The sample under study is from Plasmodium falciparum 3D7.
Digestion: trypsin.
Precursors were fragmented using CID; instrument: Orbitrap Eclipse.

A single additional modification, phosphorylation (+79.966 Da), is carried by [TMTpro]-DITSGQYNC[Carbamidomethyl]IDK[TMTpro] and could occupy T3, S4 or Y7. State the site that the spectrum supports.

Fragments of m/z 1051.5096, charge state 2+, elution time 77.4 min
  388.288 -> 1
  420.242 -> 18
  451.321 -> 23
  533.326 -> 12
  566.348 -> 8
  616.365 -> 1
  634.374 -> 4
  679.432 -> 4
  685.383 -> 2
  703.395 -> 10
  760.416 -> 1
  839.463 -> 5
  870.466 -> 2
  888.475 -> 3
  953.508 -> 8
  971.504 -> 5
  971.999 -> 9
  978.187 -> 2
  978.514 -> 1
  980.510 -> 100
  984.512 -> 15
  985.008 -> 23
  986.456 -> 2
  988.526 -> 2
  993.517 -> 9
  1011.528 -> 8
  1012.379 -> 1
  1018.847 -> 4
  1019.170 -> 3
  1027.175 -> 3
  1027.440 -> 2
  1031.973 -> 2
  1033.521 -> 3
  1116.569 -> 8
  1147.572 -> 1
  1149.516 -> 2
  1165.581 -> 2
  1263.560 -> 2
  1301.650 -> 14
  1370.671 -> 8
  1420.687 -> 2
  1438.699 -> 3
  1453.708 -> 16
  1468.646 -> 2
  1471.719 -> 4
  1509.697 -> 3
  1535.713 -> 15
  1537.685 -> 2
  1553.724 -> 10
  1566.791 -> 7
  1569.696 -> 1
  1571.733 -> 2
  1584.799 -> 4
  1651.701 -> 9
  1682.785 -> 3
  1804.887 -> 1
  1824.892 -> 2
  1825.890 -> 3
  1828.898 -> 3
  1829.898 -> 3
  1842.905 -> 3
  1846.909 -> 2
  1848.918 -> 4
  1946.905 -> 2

The assignment to S4 agrees with b3 at 634.374 and y9 at 1468.646, while the assignment to T3 does not. Agreement with b6 at 986.456, y6 at 1116.569 and y8 at 1301.650 is found for S4 but not for Y7. The position is S4, as in [TMTpro]-DITS[Phospho]GQYNC[Carbamidomethyl]IDK[TMTpro].

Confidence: 0.99
Annotation:
mz,ion
420.242,b1
451.321,y1
533.326,b2
566.348,y2
616.365,b3-H2O
634.374,b3
679.432,y3
703.395,b4-H3PO4
760.416,b5-H3PO4
839.463,y4
888.475,b6-H3PO4
953.508,y5
986.456,b6
1116.569,y6
1149.516,b7
1165.581,b8-H3PO4
1263.560,b8
1301.650,y8
1370.671,y9-H3PO4
1438.699,b10-H3PO4
1468.646,y9
1471.719,y10-H3PO4
1553.724,b11-H3PO4
1569.696,y10
1584.799,y11-H3PO4
1651.701,b11
1682.785,y11